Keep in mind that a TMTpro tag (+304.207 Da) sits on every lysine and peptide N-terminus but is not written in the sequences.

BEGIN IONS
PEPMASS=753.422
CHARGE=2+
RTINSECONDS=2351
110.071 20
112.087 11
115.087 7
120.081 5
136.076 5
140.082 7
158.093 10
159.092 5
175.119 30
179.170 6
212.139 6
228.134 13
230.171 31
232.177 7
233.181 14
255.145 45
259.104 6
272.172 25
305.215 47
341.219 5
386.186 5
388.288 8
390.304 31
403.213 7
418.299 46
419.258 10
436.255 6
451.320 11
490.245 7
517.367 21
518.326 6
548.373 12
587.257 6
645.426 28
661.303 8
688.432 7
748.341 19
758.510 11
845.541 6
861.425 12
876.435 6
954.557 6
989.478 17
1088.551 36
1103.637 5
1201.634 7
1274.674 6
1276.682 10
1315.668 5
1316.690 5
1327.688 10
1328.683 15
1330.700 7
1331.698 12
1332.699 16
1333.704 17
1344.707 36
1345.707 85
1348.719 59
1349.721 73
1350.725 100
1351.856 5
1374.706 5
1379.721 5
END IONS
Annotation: 175.119 y1, 272.172 y2, 403.213 y3, 490.245 y4, 661.303 y6, 748.341 y7, 861.425 y8, 989.478 y9, 1088.551 y10, 418.299 b1, 517.367 b2, 645.426 b3, 758.510 b4, 845.541 b5, 1103.637 b8, 158.093 y1-17, 255.145 y2-17, 386.186 y3-17, 587.257 y5-17, 390.304 a1, 259.104 int. SGN, 341.219 int. VQI, 112.087 Imm-R-17, 305.215 whole tag
Peptide call: IVQISGNSMPR (prob. 99%)
Calculated mass: 1504.8356 Da
Cleavages seen: 9 of 10
Order not fixed by the main ion series: G6-N7

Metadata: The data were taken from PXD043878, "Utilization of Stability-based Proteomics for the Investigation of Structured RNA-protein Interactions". Taxonomy: Homo sapiens. Digestion: trypsin. Instrument: Orbitrap Exploris 480, HCD.